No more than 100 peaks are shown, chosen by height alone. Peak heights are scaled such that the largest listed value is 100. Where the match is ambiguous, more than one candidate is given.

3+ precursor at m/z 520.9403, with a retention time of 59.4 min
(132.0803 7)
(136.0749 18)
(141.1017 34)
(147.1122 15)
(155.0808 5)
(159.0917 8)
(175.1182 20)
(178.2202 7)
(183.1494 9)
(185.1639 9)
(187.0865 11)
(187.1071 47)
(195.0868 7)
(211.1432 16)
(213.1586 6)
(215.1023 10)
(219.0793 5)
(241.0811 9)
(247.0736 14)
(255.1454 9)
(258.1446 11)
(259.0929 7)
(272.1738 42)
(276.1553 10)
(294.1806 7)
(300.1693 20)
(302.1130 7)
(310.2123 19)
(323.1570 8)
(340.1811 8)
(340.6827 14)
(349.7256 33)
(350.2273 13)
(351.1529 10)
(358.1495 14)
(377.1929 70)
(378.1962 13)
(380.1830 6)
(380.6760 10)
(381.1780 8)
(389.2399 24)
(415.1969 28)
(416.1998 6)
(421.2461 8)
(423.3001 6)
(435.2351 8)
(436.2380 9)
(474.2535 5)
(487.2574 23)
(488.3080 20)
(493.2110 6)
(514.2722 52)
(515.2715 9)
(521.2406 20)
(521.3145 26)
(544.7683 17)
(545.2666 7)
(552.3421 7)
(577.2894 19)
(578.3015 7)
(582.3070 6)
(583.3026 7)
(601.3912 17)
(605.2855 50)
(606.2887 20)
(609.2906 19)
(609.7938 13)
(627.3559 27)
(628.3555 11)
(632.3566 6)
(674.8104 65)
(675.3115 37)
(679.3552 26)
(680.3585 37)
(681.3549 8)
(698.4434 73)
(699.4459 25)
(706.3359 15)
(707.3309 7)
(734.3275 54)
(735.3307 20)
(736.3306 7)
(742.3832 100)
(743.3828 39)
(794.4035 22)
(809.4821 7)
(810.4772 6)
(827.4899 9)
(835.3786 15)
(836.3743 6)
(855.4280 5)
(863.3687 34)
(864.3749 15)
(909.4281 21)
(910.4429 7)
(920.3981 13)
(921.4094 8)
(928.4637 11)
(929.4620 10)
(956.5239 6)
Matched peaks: 698.44: y6, 377.19: b3, 734.33: b6, 605.29: b5, 863.37: b7, 349.73: y6(2+), 699.45: y6 M+1, 389.24: y3, 488.31: y4, 606.29: b5 M+1, 735.33: b6 M+1, 310.21: int PLV, 577.29: a5, 136.07: Imm-Y, 601.39: y5, 835.38: a7, 706.34: a6, 864.37: b7 M+1, 147.11: y1, 378.20: b3 M+1, 350.23: y6(2+) M+1, 258.14: y2-H2O, 276.16: y2, 827.49: y7, 809.48: y7-H2O, 736.33: b6 M+2, 552.34: int PLVIE, 956.52: y8, 836.37: a7 M+1
Match: RYGPMEEPLVIEK
Confidence in the match: 99%
PTMs: none; Chemical formula: C70H113N17O21S; Calculated monoisotopic mass: 1559.8018 Da; Intensity explained: 36%; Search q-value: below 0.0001; From protein: Phospholipid hydroperoxide glutathione peroxidase GPX4 (GPX4, P36969); Protein positions: 179-191; Neutral mass: 1559.799 Da; Residues the ladder does not order: R1-G3, P4-M5

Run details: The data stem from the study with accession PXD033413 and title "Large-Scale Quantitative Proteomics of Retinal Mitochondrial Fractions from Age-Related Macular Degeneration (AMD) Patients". The sample derives from Homo sapiens. Protease used: trypsin. Instrument: Orbitrap Fusion Lumos.